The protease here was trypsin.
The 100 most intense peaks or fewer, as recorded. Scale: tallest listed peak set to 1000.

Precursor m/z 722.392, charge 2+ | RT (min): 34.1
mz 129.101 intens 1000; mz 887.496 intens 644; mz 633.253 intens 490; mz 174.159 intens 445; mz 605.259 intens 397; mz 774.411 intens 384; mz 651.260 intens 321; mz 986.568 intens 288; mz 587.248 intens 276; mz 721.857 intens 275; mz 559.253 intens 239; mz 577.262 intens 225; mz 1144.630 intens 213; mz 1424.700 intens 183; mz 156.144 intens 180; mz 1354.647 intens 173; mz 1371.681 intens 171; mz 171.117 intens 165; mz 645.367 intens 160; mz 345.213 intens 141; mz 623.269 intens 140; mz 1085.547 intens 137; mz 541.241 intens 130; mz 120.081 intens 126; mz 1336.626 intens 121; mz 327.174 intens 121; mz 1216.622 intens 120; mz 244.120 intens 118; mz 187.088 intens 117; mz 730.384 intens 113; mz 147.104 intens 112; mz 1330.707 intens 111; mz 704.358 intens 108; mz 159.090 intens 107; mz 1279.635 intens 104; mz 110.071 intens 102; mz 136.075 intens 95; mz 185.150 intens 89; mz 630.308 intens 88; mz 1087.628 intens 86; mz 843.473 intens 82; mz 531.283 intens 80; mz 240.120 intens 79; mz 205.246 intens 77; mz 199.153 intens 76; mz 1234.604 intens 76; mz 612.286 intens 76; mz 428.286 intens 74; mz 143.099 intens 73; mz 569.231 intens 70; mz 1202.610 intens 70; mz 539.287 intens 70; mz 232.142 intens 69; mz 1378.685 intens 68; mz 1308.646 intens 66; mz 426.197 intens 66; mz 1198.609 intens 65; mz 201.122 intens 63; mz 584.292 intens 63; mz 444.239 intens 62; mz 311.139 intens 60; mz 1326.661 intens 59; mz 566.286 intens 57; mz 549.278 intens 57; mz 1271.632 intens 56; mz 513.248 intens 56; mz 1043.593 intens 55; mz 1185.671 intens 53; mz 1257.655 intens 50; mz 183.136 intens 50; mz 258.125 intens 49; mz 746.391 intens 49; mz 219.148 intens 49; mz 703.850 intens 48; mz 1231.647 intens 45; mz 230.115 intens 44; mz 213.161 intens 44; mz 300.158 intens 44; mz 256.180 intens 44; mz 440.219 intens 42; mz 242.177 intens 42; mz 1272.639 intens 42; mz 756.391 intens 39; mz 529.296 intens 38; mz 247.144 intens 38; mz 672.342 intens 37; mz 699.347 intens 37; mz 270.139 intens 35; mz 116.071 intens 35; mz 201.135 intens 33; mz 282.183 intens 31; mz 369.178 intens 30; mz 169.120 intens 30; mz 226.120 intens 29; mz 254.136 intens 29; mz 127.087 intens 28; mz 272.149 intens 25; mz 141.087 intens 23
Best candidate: IGEGTVIENSVIGR
Confidence: 99%
Competing matches: nothing close
Formula: C61H106N18O22
Calculated monoisotopic mass: 1442.7729 Da
Intensity explained: 20%
Measured neutral mass: 1442.769 Da
Peak identities:
171.12: b2
232.14: y2
300.16: b3
440.22: b5-18
539.29: b6-18
645.37: y6
756.39: y7-18
774.41: y7
887.50: y8
986.57: y9
1087.63: y10
1144.63: y11
1330.71: y13